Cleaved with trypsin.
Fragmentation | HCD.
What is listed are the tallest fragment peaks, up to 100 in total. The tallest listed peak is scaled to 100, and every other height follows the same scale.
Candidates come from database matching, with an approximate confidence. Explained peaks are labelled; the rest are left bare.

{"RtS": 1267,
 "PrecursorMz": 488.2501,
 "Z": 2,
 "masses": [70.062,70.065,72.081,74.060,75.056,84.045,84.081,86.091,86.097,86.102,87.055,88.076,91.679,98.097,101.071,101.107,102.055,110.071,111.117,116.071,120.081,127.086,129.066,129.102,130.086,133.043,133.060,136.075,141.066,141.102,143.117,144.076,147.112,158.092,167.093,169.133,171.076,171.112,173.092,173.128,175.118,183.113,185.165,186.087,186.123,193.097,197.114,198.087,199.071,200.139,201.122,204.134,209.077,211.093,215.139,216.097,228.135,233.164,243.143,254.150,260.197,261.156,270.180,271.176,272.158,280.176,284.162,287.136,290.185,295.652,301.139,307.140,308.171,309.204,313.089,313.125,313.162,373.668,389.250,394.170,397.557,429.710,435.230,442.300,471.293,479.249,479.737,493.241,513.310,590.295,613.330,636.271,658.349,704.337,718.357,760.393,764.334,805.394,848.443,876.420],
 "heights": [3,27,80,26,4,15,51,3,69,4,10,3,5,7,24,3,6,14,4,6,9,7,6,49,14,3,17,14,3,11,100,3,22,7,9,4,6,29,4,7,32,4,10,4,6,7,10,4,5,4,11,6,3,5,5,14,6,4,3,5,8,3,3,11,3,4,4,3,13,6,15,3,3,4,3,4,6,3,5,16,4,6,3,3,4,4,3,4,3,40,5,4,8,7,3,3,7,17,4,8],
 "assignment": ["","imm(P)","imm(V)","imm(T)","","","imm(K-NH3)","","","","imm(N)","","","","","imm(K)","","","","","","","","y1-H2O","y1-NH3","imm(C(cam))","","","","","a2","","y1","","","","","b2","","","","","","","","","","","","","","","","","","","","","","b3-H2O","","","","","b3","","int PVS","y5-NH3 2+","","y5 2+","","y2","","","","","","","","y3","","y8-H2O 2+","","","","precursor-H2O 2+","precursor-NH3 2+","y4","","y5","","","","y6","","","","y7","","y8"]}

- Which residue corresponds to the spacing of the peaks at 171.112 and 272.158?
  The gap equals 101.046 and corresponds to threonine (T), which has a residue mass of 101.048.

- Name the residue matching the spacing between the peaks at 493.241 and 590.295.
  For a gap of 97.054, the match is proline (P), with residue mass 97.053.

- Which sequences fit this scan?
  {"VATNPVSC(+57.02)K": "secure, 99%"}

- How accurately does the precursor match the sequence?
  Compared with the calculated m/z (488.2500), the error amounts to +0.1 ppm.

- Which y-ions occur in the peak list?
  y1, y2, y3, y4, y5, y6, y7 and y8.

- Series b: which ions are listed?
  b2 and b3.